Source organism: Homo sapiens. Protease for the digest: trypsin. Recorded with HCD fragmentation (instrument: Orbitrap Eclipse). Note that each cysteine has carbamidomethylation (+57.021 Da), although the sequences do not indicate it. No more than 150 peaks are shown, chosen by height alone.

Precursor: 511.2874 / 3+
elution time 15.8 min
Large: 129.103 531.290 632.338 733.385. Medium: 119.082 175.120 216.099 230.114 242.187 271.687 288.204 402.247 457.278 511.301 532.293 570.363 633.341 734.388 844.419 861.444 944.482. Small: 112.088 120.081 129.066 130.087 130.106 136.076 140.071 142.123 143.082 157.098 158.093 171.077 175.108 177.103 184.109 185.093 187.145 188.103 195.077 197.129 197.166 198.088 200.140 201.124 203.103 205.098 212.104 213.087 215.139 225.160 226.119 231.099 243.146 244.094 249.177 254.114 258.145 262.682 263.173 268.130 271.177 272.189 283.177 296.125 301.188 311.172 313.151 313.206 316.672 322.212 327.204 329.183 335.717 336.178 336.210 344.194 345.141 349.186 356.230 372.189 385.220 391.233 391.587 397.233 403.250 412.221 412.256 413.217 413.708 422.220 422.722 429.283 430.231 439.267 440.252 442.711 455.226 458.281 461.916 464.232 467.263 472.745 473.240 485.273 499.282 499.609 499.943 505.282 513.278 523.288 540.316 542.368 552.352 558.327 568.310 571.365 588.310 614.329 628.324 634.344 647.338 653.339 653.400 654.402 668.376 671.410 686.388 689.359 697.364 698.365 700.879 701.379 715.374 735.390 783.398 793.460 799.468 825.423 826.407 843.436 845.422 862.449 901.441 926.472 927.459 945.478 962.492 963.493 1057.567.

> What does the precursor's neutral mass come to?
1530.840 Da, obtained as 3 × (m/z − 1.00728).

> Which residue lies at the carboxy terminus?
Arginine (R).

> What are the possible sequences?
LKNTLTQTTENLR (very high, 98%)

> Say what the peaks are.
175.120 = y1+ | 288.204 = y2+ | 402.247 = y3+ | 531.290 = y4+ | 632.338 = y5+ | 316.672 = y5++ | 733.385 = y6+ | 861.444 = y7+ | 962.492 = y8+ | 242.187 = b2+ | 356.230 = b3+ | 457.278 = b4+ | 570.363 = b5+ | 671.410 = b6+ | 336.210 = b6++ | 799.468 = b7+ | 158.093 = y1-NH3+ | 271.177 = y2-NH3+ | 385.220 = y3-NH3+ | 513.278 = y4-H2O+ | 614.329 = y5-H2O+ | 715.374 = y6-H2O+ | 843.436 = y7-H2O+ | 844.419 = y7-NH3+ | 422.220 = y7-H2O++ | 944.482 = y8-H2O+ | 472.745 = y8-H2O++ | 473.240 = y8-NH3++ | 1057.567 = y9-H2O+ | 700.879 = y12-H2O++ | 225.160 = b2-NH3+ | 439.267 = b4-H2O+ | 440.252 = b4-NH3+ | 552.352 = b5-H2O+ | 653.400 = b6-H2O+ | 327.204 = b6-H2O++ | 391.233 = b7-H2O++ | 429.283 = a4+ | 542.368 = a5+ | 505.282 = prec-H2O+++ | 175.108 = TT-CO internal | 185.093 = TT-H2O internal | 187.145 = TL-CO internal | 188.103 = NT-CO internal | 197.129 = TL-H2O internal | 198.088 = NT-H2O internal | 203.103 = TT internal | 212.104 = TQ-H2O internal | 213.087 = TE-H2O internal | 215.139 = TL internal | 216.099 = NT internal | 230.114 = TQ internal | 231.099 = TE internal | 243.146 = KN internal | 244.094 = EN internal | 311.172 = NTL-H2O internal | 329.183 = NTL internal | 344.194 = KNT internal | 345.141 = TEN internal | 430.231 = NTLT internal | 112.088 = immonium R-NH3 | 403.250 = y3+ M+1 | 422.722 = y7-H2O++ M+1 | 458.281 = b4+ M+1 | 532.293 = y4+ M+1 | 571.365 = b5+ M+1 | 633.341 = y5+ M+1 | 634.344 = y5+ M+2 | 654.402 = b6-H2O+ M+1 | 701.379 = y12-H2O++ M+1 | 734.388 = y6+ M+1 | 735.390 = y6+ M+2 | 845.422 = y7-NH3+ M+1 | 862.449 = y7+ M+1 | 945.478 = y8-H2O+ M+1 | 963.493 = y8+ M+1

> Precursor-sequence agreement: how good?
The deviation from the calculated m/z of 511.2861 is +2.5 ppm.

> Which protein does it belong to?
Desmoplakin (DSP, P15924), residues 1412 to 1424.

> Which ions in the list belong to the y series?
y1, y2, y3, y4, y5, y6, y7 and y8.